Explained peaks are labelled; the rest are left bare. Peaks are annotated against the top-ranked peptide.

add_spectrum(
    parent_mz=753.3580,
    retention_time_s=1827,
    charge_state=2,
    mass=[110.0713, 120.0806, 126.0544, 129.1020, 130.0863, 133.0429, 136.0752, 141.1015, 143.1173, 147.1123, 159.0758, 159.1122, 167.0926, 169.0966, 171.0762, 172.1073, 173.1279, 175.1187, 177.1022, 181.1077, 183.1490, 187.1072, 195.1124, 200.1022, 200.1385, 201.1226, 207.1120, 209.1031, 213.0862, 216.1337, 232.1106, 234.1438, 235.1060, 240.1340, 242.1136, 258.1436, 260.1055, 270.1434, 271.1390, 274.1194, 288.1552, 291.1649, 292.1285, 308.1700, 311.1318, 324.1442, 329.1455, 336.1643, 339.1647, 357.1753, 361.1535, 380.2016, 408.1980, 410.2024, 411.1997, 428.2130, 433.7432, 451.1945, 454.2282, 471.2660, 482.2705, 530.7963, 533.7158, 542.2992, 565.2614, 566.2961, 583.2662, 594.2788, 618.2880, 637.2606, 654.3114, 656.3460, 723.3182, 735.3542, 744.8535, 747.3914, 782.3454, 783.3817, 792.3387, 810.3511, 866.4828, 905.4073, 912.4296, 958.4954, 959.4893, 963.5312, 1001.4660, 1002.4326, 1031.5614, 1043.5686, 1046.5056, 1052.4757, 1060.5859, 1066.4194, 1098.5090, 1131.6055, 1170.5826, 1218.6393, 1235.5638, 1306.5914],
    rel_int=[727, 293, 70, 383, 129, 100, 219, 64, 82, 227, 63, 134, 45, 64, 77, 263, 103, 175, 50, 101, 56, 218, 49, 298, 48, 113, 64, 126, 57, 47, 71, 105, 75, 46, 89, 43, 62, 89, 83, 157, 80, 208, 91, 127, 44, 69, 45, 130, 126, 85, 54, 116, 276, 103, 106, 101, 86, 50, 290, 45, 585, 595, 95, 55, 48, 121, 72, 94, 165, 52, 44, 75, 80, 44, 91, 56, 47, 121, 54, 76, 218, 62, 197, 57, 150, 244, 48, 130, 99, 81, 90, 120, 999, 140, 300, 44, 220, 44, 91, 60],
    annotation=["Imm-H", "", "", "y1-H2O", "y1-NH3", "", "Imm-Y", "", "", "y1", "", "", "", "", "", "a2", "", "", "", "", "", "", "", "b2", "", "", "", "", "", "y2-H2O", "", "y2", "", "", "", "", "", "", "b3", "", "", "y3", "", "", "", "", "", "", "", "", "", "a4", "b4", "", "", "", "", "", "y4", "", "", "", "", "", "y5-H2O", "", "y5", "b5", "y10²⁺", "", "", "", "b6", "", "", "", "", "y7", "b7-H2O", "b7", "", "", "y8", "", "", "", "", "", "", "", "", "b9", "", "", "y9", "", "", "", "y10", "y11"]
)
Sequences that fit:
1) [+57.0215]-AAAHWESLEYGSK: 0.70
2) anything else: 0.30

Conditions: In terms of species, the sample is from Phaeodactylum tricornutum. Conditions of this sample: material: cells. The digesting enzyme was trypsin. The mass spectrometer used for acquisition was Q Exactive Plus.